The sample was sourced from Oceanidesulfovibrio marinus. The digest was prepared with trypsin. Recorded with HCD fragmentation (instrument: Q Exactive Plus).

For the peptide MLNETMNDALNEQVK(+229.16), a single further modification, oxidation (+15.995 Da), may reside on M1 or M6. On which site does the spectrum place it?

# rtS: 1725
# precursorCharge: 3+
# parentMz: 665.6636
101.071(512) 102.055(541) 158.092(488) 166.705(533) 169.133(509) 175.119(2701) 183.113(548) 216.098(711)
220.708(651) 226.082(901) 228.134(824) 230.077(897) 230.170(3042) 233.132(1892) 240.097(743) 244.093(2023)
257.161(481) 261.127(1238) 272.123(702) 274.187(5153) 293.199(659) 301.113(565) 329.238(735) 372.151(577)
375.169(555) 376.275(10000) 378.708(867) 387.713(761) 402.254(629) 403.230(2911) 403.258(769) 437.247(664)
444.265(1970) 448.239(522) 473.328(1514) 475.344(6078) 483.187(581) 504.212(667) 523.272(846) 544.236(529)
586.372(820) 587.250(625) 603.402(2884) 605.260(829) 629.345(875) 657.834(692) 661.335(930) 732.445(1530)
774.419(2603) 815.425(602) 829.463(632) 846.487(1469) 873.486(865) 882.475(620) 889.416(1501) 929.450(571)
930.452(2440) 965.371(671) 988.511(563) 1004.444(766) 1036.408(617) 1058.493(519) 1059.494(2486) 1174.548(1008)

The modification lies on M1, hence M(+15.99)LNETMNDALNEQVK(+229.16). Checked against b2 at 261.127, b4 at 504.212 and b5 at 605.260: M1 fits, no fit for M6.

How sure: 99%
Peak labels:
101.071,imm Q
102.055,imm E
230.170,whole tag
233.132,a2
261.127,b2
301.113,internal NDA
372.151,internal NEQ
375.169,b3
376.275,y1
475.344,y2
504.212,b4
586.372,y3-NH3
587.250,b5-H2O
603.402,y3
605.260,b5
732.445,y4
829.463,y5-NH3
846.487,y5
965.371,b8
1036.408,b9